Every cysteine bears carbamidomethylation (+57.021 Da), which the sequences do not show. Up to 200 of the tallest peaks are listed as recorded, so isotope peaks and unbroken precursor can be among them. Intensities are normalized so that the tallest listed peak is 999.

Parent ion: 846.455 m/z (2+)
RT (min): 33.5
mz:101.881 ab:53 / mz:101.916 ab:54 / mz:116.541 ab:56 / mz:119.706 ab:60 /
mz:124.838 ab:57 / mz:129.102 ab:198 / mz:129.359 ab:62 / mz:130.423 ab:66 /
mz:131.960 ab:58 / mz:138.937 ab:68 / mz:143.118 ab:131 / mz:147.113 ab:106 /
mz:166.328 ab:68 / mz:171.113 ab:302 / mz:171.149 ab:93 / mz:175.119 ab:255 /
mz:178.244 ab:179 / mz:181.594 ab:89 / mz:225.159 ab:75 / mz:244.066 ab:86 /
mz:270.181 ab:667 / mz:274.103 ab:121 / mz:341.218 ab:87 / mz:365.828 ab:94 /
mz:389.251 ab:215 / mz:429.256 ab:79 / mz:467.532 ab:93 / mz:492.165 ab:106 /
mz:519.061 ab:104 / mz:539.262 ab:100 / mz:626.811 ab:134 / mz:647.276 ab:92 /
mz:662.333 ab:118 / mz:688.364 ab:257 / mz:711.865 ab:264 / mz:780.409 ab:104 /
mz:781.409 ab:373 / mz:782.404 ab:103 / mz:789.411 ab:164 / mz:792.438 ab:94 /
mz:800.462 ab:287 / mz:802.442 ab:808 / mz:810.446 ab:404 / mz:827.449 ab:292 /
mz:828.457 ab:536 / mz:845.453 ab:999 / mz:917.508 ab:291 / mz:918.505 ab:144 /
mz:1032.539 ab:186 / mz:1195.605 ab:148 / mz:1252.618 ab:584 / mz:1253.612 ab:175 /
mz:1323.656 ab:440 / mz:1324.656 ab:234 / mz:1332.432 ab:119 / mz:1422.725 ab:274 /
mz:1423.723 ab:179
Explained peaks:
175.119  y1
389.251  y3
688.364  y6
789.411  y7
917.508  y8
1032.539  y9
1195.605  y10
1252.618  y11
626.811  y11(2+)
1323.656  y12
662.333  y12(2+)
1422.725  y13
711.865  y13(2+)
171.113  b2
270.181  b3
143.118  a2
918.505  y8 13C
1253.612  y11 13C
1324.656  y12 13C
1423.723  y13 13C
Best candidate: GLVVAGYDKTPSDLTR
Estimated confidence: 99%
Modified residues: none; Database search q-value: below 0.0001; Stretches of unproven order: G1-L2, P11-D13, L14-T15

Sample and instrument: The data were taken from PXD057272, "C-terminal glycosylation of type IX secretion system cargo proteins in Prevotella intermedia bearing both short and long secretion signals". The biological material was derived from Prevotella intermedia ATCC 25611 = DSM 20706. Sample details: strain: ATCC 25611; medium: brain-heart infusion and tryptic soy broth with hemin, vitamin K and cysteine; time: 24 h growth. Protease: trypsin. What were the spectra measured on? Orbitrap Fusion Lumos.